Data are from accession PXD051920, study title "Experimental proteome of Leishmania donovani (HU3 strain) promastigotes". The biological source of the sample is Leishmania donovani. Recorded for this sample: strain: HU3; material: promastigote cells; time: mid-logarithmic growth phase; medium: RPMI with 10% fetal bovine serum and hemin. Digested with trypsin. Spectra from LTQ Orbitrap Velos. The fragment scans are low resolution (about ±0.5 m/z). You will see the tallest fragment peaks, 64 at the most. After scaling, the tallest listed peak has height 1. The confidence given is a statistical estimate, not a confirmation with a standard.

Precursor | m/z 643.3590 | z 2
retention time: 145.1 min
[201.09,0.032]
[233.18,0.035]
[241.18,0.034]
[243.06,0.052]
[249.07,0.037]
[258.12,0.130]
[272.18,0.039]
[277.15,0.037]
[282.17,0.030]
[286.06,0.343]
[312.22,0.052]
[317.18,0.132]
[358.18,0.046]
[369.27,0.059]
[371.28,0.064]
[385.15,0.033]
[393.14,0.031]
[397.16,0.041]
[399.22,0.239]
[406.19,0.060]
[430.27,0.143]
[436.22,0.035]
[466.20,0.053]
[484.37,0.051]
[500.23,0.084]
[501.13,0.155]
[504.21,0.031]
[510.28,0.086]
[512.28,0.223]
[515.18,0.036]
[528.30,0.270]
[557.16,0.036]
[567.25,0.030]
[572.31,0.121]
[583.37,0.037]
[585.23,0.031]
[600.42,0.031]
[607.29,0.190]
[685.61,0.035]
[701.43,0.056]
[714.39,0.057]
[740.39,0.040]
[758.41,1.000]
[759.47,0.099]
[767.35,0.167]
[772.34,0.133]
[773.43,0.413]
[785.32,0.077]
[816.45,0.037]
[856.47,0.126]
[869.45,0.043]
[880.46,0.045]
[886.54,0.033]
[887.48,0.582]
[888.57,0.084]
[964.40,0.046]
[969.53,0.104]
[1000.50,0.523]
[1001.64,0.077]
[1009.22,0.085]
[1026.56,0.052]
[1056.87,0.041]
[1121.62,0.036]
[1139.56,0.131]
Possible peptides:
1. DGILEGEAALGLK (confidence 99%)
Molecular formula: C56H96N14O20 | Calculated monoisotopic mass: 1284.6925 Da | Intensity explained: 70% | Bonds covered: 10 of 12 | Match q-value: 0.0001 | Source protein: Mitochondrial carrier family protein (CGC20_39135, A0A504Y3H2) | Position in protein: 94-106 | Neutral mass: 1284.703 Da
Assigned peaks:
y3: 317.18
y4: 430.27
y6: 572.31
y7: 701.43
y8: 758.41
y9: 887.48
y10: 1000.50
b3: 286.06
b4: 399.22
b5: 528.30
b6: 585.23
b7: 714.39
b8: 785.32
b9: 856.47
b10: 969.53
b11: 1026.56
b12: 1139.56
y2-NH3: 243.06
y5-NH3: 484.37
y8-H2O: 740.39
y9-H2O: 869.45
b5-H2O: 510.28
b6-H2O: 567.25
b8-H2O: 767.35
b12-H2O: 1121.62
a3: 258.12
a5: 500.23
y5 or y10(2+): 501.13
y8 isotope: 759.47
y9 isotope: 888.57
y10 isotope: 1001.64